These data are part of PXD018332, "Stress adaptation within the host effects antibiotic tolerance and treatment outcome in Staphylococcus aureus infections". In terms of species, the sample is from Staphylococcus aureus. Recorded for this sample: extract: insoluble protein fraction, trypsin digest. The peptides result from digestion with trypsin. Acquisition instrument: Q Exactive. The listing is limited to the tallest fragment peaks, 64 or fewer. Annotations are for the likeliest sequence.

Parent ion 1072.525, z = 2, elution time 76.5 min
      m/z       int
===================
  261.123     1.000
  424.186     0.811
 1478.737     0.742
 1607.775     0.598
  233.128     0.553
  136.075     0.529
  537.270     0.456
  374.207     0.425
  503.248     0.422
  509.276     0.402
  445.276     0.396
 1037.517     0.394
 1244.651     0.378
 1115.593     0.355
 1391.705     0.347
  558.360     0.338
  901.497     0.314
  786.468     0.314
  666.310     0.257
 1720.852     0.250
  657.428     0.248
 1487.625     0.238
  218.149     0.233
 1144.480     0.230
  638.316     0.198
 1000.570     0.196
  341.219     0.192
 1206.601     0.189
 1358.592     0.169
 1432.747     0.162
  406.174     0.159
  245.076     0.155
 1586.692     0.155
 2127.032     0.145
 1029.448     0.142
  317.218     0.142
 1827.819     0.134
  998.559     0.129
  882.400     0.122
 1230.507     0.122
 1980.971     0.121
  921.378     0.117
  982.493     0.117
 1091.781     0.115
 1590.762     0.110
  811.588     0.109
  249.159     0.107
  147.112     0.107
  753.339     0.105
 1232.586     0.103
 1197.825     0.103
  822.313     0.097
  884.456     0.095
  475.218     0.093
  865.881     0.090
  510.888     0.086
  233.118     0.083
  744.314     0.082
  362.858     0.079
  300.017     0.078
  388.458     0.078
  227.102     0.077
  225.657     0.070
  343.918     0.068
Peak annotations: 147.112 [y1], 218.149 [y2], 317.218 [y3], 445.276 [y4], 558.360 [y5], 657.428 [y6], 786.468 [y7], 901.497 [y8], 1000.570 [y9], 1115.593 [y10], 1391.705 [y12], 1478.737 [y13], 1607.775 [y14], 1720.852 [y15], 1980.971 [y17], 261.123 [b2], 424.186 [b3], 537.270 [b4], 666.310 [b5], 753.339 [b6], 1029.448 [b8], 1144.480 [b9], 1358.592 [b11], 1487.625 [b12], 1586.692 [b13], 1827.819 [b15], 1590.762 [y14-NH3], 406.174 [b3-H2O], 882.400 [b7-H2O], 233.128 [a2], 509.276 [a4], 638.316 [a5], 245.076 [int(ED)], 341.219 [int(VIQ)], 374.207 [int(PYI)], 503.248 [int(PYIE)], 136.075 [imm. Y]
Putative peptide: YPYIESFEDVDEVIQVAK
Chance of being right: 99%
Modifications: none | Theoretical neutral mass: 2143.0361 Da | Explained intensity: 78% | Bonds covered: 16 of 17 | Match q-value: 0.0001 | Observed mass: 2143.035 Da | Order not shown by the fragments: F7-E8